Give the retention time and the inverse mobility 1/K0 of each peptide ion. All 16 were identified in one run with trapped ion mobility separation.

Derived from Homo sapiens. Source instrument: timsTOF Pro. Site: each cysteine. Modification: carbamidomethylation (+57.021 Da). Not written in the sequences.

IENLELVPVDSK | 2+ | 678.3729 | 59.8 min | 0.968
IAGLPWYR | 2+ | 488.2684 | 62.2 min | 0.827
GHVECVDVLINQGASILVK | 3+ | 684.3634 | 78.1 min | 0.885
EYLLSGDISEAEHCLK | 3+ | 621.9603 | 63.9 min | 0.914
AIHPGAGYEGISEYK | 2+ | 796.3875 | 38.4 min | 1.035
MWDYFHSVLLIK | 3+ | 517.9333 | 85.4 min | 0.845
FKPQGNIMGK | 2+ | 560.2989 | 26.9 min | 0.886
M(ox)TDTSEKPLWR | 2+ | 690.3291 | 29.3 min | 0.957
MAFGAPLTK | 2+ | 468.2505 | 46.9 min | 0.804
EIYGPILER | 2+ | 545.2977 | 51.8 min | 0.891
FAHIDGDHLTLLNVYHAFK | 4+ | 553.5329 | 70.5 min | 0.859
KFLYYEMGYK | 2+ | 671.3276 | 48.6 min | 0.984
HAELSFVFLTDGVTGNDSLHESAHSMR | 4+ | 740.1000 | 68.4 min | 1.022
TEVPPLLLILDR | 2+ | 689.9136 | 101.2 min | 0.965
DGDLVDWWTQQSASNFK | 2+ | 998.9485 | 87.6 min | 1.144
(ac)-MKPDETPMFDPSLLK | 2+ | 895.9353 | 81.4 min | 1.127